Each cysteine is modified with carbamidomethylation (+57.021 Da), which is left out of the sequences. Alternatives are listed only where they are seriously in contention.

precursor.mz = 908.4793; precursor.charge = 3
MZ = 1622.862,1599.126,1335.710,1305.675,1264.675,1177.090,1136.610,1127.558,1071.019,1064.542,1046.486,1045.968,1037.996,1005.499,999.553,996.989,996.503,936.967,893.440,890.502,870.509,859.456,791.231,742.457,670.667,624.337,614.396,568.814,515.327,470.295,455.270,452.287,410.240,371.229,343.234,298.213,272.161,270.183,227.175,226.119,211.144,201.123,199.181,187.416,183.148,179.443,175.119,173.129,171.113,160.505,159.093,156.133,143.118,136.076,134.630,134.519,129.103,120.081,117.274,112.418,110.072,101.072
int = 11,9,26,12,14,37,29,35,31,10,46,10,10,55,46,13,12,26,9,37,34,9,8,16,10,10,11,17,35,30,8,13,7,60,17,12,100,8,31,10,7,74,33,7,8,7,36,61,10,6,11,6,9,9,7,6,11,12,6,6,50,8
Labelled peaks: 101.072 -> immonium Q, 110.072 -> immonium H, 136.076 -> immonium Y, 143.118 -> int(AV-CO), 159.093 -> immonium W, 171.113 -> int(AV), 173.129 -> a2, 175.119 -> y1, 201.123 -> b2, 270.183 -> int(AVV), 272.161 -> b3, 343.234 -> a4, 371.229 -> b4, 452.287 -> b5-H2O, 470.295 -> b5, 515.327 -> y5, 568.814 -> y10++, 614.396 -> y6, 742.457 -> y7, 870.509 -> y8, 936.967 -> y16++, 996.503 -> y17-H2O++, 996.989 -> y17-NH3++, 999.553 -> y9, 1005.499 -> y17++, 1071.019 -> y18++, 1127.558 -> y19++, 1136.610 -> y10, 1177.090 -> y20++, 1264.675 -> y11, 1335.710 -> y12
Rank 1: SLAVVLMHSYTWAQHEQQVGVLAR
P(correct): 0.99
Chemical formula: C122H191N35O34S
Calculated monoisotopic mass: 2722.4013 Da
Cleavages seen: 16 of 23
From protein: 5-oxoprolinase (OPLAH, O14841)
Protein positions: 186-209
Protein's organism: Homo sapiens
Neutral mass: 2722.416 Da
Stretches of unproven order: S1-L2, S9-W12, G20-A23

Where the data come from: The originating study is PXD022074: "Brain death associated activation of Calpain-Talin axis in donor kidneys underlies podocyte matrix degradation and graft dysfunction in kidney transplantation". Sample source (organism): Homo sapiens. The sample: run type: fraction series; material: kidney cortex biopsy, pooled; fraction: gel slice 06. Proteins were proteolysed with trypsin. Mass spectrometer used: Q Exactive HF.